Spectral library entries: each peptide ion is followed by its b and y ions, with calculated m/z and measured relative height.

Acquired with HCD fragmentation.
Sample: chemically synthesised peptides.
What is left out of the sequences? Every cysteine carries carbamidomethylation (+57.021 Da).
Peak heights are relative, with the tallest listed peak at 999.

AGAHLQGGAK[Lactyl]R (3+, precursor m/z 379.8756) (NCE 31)
129.066	315	b2+
175.119	999	y1+
200.103	162	b3+
223.640	89	y3++
225.627	15	b5++
252.150	75	y4++
318.167	128	b7++
337.162	185	b4+
344.690	76	y6++
346.677	192	b8++
375.235	446	y2+
382.196	12	b9++
401.233	13	y7++
446.272	400	y3+
450.246	20	b5+
469.762	311	y8++
503.294	342	y4+
505.281	394	y9++
533.791	527	y10++
560.315	929	y5+
578.305	18	b6+
688.374	242	y6+
692.347	17	b8+
801.458	142	y7+

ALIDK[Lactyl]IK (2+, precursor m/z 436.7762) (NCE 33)
147.113	93	y1+
185.128	306	b2+
260.197	213	y2+
298.213	8	b3+
344.716	19	y5++
413.239	5	b4+
460.313	357	y3+
575.340	779	y4+
688.424	999	y5+
801.508	76	y6+

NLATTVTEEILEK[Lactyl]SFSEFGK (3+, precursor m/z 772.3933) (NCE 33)
147.113	249	y1+
204.134	506	y2+
228.134	669	b2+
284.142	19	y5++
299.171	336	b3+
351.203	628	y3+
400.219	121	b4+
480.245	219	y4+
501.251	65	y8++
567.277	506	y5+
600.335	126	b6+
622.314	37	y10++
701.383	51	b7+
714.346	522	y6+
743.377	41	y12++
801.378	999	y7+
830.425	50	b8+
959.468	247	b9+
1001.494	614	y8+
1056.523	31	b18++
1072.552	108	b10+
1130.536	655	y9+
1185.636	31	b11+
1243.620	548	y10+
1314.679	33	b12+
1356.705	125	y11+
1485.747	70	y12+
1614.790	22	y13+
1715.837	70	y14+

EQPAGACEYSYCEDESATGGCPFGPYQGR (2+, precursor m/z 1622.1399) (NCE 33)
620.315	411	y5+
677.337	806	y6+
921.458	999	y8+
1195.531	364	y11+

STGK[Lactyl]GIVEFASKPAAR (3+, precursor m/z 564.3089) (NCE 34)
175.119	368	y1+
189.087	296	b2+
207.627	36	y4++
246.156	27	y2+
271.674	45	y5++
315.190	47	y6++
317.193	36	y3+
350.709	84	y7++
414.246	999	y4+
424.243	301	y8++
446.225	29	b4+
488.764	213	y9++
538.298	444	y10++
542.341	206	y5+
594.840	96	y11++
623.351	733	y12++
629.373	660	y6+
700.410	648	y7+
723.409	86	y13++
751.920	201	y14++
844.441	43	b8+
847.478	690	y8+
976.521	686	y9+
1075.589	507	y10+
1188.674	36	y11+
1245.695	195	y12+

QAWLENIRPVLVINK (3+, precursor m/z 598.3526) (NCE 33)
147.113	739	y1+
200.103	314	b2+
261.156	930	y2+
374.240	318	y3+
583.374	338	y10++
647.896	730	y11++
704.438	999	y12++
782.513	124	y7+
797.477	603	y13++
1294.784	136	y11+

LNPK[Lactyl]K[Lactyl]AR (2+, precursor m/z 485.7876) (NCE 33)
175.119	48	y1+
228.134	129	b2+
246.156	43	y2+
323.698	12	y4++
372.224	775	y5++
429.246	29	y6++
446.272	133	y3+
646.388	141	y4+
725.419	6	b5+
743.441	999	y5+
857.484	37	y6+

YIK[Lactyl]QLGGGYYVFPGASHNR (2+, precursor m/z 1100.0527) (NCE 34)
175.119	106	y1+
277.155	103	b2+
289.162	51	y2+
426.221	46	y3+
477.271	309	b3+
513.253	82	y4+
605.329	91	b4+
641.311	42	y6+
718.413	40	b5+
731.374	34	b12++
738.364	999	y7+
885.433	527	y8+
984.501	196	y9+
1147.564	224	y10+
1310.628	93	y11+
1367.649	146	y12+
1424.671	197	y13+
1481.692	780	y14+
1594.776	370	y15+
1722.835	162	y16+

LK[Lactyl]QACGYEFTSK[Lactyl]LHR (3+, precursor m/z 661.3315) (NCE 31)
156.593	13	y2++
175.119	729	y1+
257.155	63	b4++
312.178	648	y2+
314.207	999	b2+
356.709	88	y5++
407.233	135	y6++
425.262	253	y3+
442.266	279	b3+
480.767	143	y7++
513.303	135	b4+
545.288	87	y8++
625.378	201	y4+
626.820	132	y9++
655.330	212	y10++
673.334	7	b5+
712.410	729	y5+
730.355	57	b6+
770.864	25	y12++
813.458	890	y6+
835.908	62	b13++
893.419	24	b7+
960.526	797	y7+
1022.461	8	b8+
1089.569	504	y8+
1169.530	8	b9+
1252.632	113	y9+
1309.654	175	y10+

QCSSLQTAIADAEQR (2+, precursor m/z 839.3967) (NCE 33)
175.119	999	y1+
303.178	601	y2+
432.220	62	y3+
503.257	237	y4+
618.284	219	y5+
689.321	338	y6+
704.303	59	b6+
802.405	233	y7+
873.442	163	y8+

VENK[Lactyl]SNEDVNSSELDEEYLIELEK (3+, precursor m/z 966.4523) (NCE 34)
147.113	999	y1+
229.118	336	b2+
276.155	438	y2+
389.239	486	y3+
518.282	445	y4+
543.277	394	b4+
631.366	477	y5+
744.450	243	y6+
1165.599	247	y9+
1393.710	254	y11+

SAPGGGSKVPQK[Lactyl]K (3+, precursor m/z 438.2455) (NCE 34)
147.113	98	y1+
159.076	121	b2+
286.674	370	y4++
336.208	20	y5++
347.229	311	y2+
475.287	72	y3+
500.793	45	y9++
529.304	330	y10++
572.340	999	y4+
577.830	96	y11++
671.409	114	y5+
1057.600	43	y10+

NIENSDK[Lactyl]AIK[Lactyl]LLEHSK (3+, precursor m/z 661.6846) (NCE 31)
147.113	234	y1+
228.134	999	b2+
234.145	402	y2+
307.169	2	y5++
357.177	237	b3+
363.711	45	y6++
371.204	538	y3+
437.201	31	b7++
463.769	67	y7++
471.220	7	b4+
500.246	486	y4+
520.311	123	y8++
529.262	16	b9++
555.830	34	y9++
558.252	40	b5+
613.330	517	y5+
655.888	115	y10++
673.279	87	b6+
713.401	106	y11++
726.414	681	y6+
742.404	11	b12++
756.917	230	y12++
813.938	361	y13++
873.395	24	b7+
878.460	615	y14++
918.971	20	b15++
926.531	965	y7+
935.002	4	y15++
944.432	5	b8+
1039.615	515	y8+
1057.516	42	b9+
1110.652	559	y9+
1310.768	134	y10+
1370.716	4	b11+
1425.795	94	y11+
1512.827	2	y12+